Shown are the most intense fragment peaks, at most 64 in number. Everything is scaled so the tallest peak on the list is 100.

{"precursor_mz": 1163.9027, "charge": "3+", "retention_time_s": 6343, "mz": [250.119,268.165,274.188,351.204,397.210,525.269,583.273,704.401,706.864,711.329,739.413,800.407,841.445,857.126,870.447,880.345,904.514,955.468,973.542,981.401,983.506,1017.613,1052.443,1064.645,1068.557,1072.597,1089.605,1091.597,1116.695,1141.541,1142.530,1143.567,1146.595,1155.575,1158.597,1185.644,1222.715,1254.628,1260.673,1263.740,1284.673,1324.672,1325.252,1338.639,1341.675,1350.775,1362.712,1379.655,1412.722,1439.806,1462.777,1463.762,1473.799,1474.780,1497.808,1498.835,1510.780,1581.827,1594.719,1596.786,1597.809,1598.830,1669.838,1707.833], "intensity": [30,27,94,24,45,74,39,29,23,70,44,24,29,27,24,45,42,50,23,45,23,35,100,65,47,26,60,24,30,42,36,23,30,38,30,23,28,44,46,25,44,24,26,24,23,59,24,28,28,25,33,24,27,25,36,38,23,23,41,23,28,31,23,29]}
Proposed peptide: GEPGLEQPFWISSVAALLNTDLVATGSHSSC(+47.98)VR (35%) or something else (65%)
Neutral mass: 3488.686 Da
Assignments: 274.188 -> y2, 880.345 -> y8, 981.401 -> y9, 1052.443 -> y10, 1594.719 -> y15, 1341.675 -> y25++, 583.273 -> b6, 711.329 -> b7, 955.468 -> b9, 1141.541 -> b10, 1254.628 -> b11, 1669.838 -> b16, 1707.833 -> y32-H2O++, 268.165 -> internal PGL, 397.210 -> internal EPGL, 525.269 -> internal PGLEQ

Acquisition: The sample originates from Homo sapiens. Cleaved with trypsin. How were the spectra acquired? On Q Exactive HF, using HCD.